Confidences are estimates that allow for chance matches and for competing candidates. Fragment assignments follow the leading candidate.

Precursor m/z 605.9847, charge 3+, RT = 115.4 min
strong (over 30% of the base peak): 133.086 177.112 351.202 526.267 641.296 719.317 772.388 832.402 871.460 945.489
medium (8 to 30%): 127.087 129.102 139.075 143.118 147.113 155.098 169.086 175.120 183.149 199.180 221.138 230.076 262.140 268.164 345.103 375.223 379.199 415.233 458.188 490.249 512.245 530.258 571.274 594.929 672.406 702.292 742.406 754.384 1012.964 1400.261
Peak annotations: 147.113 y1 +K | 262.140 y2 +D | 375.223 y3 +L | 490.249 y4 +D | 719.317 y6 +ND | 832.402 y7 +I | 945.489 y8 +I | 772.388 b7 | 871.460 b8 +V | 129.102 y1-H2O | 702.292 y6-NH3 | 379.199 b4-H2O | 526.267 b5-H2O | 641.296 b6-H2O | 754.384 b7-H2O | 230.076 internal ND | 268.164 internal PGL | 345.103 internal NDD | 415.233 internal PGLF | 458.188 internal INDD | 530.258 internal PGLFD
Likeliest peptide: EPGLFDLVIINDDLDK
Reliability: 0.99
Molecular formula: C82H130N18O28; Precursor mass error: +1.1 ppm; Intensity explained: 61%; Bond coverage: 8 of 15; Species: Mus musculus; Residues whose order the peaks leave open: E1-L7, N11-D12

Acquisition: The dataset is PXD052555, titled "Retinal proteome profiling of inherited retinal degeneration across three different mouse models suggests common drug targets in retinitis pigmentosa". Taxonomy: Mus musculus. Sample conditions: material: retina; genotype: Pde6b rd10 homozygous; health: retinitis pigmentosa model; time: postnatal day 38; setting: dark rearing to postnatal day 28, then cyclic light rearing for 9 days; sex: female. Cleaved with trypsin. Fragment spectra were generated by HCD and measured on Q Exactive.